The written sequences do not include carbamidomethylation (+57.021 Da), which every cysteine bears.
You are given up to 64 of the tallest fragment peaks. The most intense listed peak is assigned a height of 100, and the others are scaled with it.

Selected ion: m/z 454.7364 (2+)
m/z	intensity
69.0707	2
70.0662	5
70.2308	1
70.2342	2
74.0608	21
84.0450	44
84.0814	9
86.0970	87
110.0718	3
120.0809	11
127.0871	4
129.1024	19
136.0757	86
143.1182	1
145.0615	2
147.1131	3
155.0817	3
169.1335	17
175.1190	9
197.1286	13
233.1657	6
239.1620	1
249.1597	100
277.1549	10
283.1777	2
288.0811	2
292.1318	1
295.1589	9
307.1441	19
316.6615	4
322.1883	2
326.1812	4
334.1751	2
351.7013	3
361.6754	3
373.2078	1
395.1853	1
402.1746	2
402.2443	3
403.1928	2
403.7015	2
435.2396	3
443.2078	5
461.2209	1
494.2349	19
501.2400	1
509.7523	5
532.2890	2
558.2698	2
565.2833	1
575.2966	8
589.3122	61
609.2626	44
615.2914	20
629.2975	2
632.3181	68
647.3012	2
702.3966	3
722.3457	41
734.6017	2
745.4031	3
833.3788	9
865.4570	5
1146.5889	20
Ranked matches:
- YIGPK(carb)CK (0.85)
Explained intensity: 54%
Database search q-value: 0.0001
Protein's organism: Pseudomonas aeruginosa
Neutral mass: 907.458 Da
Order not fixed by the main ion series: P4-K5
Ion assignments:
- a2, 249.1597
- immonium L/I, 86.0970
- immonium Y, 136.0757
- y5, 632.3181
- y5-NH3, 615.2914
- y2, 307.1441
- y1-H2O, 129.1024
- b2, 277.1549
- immonium K-NH3, 84.0814
- y4, 575.2966
- immonium P, 70.0662
- int GPK(carb), 326.1812
- int GP-CO, 127.0871
- y5^2, 316.6615
- int GP, 155.0817
- y1, 147.1131
- y6, 745.4031
- y4-NH3, 558.2698
- b3, 334.1751
- y6^2, 373.2078
- y3-NH3, 461.2209

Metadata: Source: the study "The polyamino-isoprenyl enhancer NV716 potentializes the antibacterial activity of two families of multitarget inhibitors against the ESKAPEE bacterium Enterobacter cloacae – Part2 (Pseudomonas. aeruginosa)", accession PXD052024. organism=Pseudomonas aeruginosa BWHPSA046. The sample: strain: PAO1; material: total cell lysate; extract: streptavidin enrichment of desthiobiotin-clicked proteins. Digestion of the proteins employed trypsin. Tandem mass spectra were obtained on Q Exactive Plus. The software merged each recognised isotope cluster into one peak at charge 1.